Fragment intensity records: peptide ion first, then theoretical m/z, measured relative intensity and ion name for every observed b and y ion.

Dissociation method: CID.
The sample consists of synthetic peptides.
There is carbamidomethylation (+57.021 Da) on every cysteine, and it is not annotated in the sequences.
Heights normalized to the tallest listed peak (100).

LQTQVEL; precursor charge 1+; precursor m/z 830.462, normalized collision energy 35
(242.15 3) <b2>
(343.20 5) <b3>
(360.21 7) <y3>
(471.26 11) <b4>
(488.27 6) <y4>
(570.32 100) <b5>
(589.32 31) <y5>
(699.37 85) <b6>
(717.38 8) <y6>

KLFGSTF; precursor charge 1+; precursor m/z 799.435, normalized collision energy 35
(242.19 1) <b2>
(267.13 8) <y2>
(354.17 11) <y3>
(389.25 20) <b3>
(411.19 4) <y4>
(446.28 18) <b4>
(533.31 49) <b5>
(558.26 52) <y5>
(634.36 100) <b6>
(671.34 44) <y6>

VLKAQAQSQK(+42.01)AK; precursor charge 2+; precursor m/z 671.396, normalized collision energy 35
(213.16 2) <b2>
(218.15 4) <y2>
(341.25 10) <b3>
(370.23 1) <b7 2+>
(388.26 12) <y3>
(412.29 28) <b4>
(413.74 9) <b8 2+>
(516.31 8) <y4>
(540.35 19) <b5>
(562.82 3) <b10 2+>
(565.32 100) <y10 2+>
(598.34 3) <b11 2+>
(603.35 34) <y5>
(611.39 17) <b6>
(621.86 30) <y11 2+>
(731.40 28) <y6>
(739.45 12) <b7>
(802.44 59) <y7>
(826.48 4) <b8>
(930.50 51) <y8>
(954.54 6) <b9>
(1001.54 95) <y9>
(1124.64 8) <b10>
(1129.63 12) <y10>
(1195.68 10) <b11>

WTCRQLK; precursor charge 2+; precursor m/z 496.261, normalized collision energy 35
(147.11 10) <y1>
(260.20 17) <y2>
(288.13 14) <b2>
(352.70 21) <y5 2+>
(366.67 10) <b5 2+>
(403.22 48) <y6 2+>
(423.21 21) <b6 2+>
(448.16 7) <b3>
(544.36 10) <y4>
(604.27 10) <b4>
(704.39 86) <y5>
(732.32 24) <b5>
(805.43 34) <y6>
(845.41 100) <b6>

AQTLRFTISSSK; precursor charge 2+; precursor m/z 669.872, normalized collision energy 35
(200.10 3) <b2>
(234.14 21) <y2>
(301.15 6) <b3>
(321.18 24) <y3>
(408.21 59) <y4>
(409.73 26) <b7 2+>
(414.23 3) <b4>
(463.26 3) <y8 2+>
(466.27 9) <b8 2+>
(509.79 9) <b9 2+>
(519.80 9) <y9 2+>
(521.29 32) <y5>
(553.30 9) <b10 2+>
(570.34 44) <b5>
(596.82 12) <b11 2+>
(622.34 21) <y6>
(634.35 24) <y11 2+>
(717.40 9) <b6>
(769.41 24) <y7>
(818.45 35) <b7>
(925.51 18) <y8>
(931.54 100) <b8>
(1018.57 59) <b9>
(1038.59 9) <y9>
(1105.60 56) <b10>
(1139.64 29) <y10>
(1192.63 59) <b11>

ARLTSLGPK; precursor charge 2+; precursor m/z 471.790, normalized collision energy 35
(147.11 4) <y1>
(228.15 11) <b2>
(244.17 26) <y2>
(265.16 2) <b5 2+>
(301.19 34) <y3>
(341.23 4) <b3>
(398.74 2) <b8 2+>
(414.27 9) <y4>
(436.27 4) <y8 2+>
(442.28 11) <b4>
(501.30 8) <y5>
(529.31 10) <b5>
(602.35 13) <y6>
(642.39 40) <b6>
(699.41 100) <b7>
(715.43 45) <y7>
(796.47 2) <b8>

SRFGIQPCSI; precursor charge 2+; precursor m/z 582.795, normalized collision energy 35
(219.13 3) <y2>
(244.14 4) <b2>
(345.19 2) <b6 2+>
(379.16 2) <y3>
(393.72 1) <b7 2+>
(473.73 3) <b8 2+>
(476.22 91) <y4>
(517.25 23) <b9 2+>
(539.28 1) <y9 2+>
(561.31 21) <b5>
(604.28 12) <y5>
(689.37 100) <b6>
(786.43 1) <b7>
(921.45 8) <y8>
(946.46 8) <b8>
(1033.49 1) <b9>

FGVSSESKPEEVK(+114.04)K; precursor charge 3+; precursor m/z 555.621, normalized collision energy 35
(205.10 6) <b2>
(304.17 5) <b3>
(391.20 2) <b4>
(422.23 4) <y6 2+>
(486.28 2) <y7 2+>
(488.32 2) <y3>
(529.80 9) <y8 2+>
(594.32 8) <y9 2+>
(637.83 29) <y10 2+>
(681.35 100) <y11 2+>
(730.88 12) <y12 2+>
(759.88 13) <b13 2+>
(822.40 1) <b8>
(843.46 3) <y6>